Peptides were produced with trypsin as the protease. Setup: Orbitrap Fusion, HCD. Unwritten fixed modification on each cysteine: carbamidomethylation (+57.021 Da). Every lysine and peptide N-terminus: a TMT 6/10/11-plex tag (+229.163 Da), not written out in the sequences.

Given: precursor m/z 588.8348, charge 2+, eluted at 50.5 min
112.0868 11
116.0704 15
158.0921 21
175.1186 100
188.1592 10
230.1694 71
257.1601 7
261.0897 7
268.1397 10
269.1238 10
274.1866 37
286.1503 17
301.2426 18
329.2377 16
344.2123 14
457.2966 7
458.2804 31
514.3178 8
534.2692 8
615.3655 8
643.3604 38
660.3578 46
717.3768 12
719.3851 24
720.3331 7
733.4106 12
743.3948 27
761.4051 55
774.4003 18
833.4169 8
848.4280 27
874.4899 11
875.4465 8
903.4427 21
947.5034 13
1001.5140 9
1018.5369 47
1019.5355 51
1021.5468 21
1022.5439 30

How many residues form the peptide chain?
It has 8 residues.

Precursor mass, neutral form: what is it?
The expression (m/z − 1.00728) × 2 evaluates to 1175.655 Da.

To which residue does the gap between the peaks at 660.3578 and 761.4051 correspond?
Observed 101.0473, residue mass 101.0477, matched to threonine (T).

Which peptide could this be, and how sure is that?
1. VEMATLQR, probability 99%

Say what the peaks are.
112.0868 [imm R-NH3] | 158.0921 [y1-NH3] | 175.1186 [y1] | 230.1694 [whole tag] | 261.0897 [int(EM)] | 286.1503 [y2-NH3] | 301.2426 [a1] | 329.2377 [b1] | 458.2804 [b2] | 660.3578 [b4] | 719.3851 [y6] | 733.4106 [a5] | 743.3948 [b5-H2O] | 761.4051 [b5] | 848.4280 [y7] | 874.4899 [b6]

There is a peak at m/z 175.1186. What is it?
The peak at m/z 175.1186 belongs to y1, i.e. the last residue (R), charge 1+.

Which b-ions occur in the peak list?
b1, b2, b4, b5 and b6.

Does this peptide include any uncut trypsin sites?
The peptide contains none.

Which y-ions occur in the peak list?
y1, y6 and y7.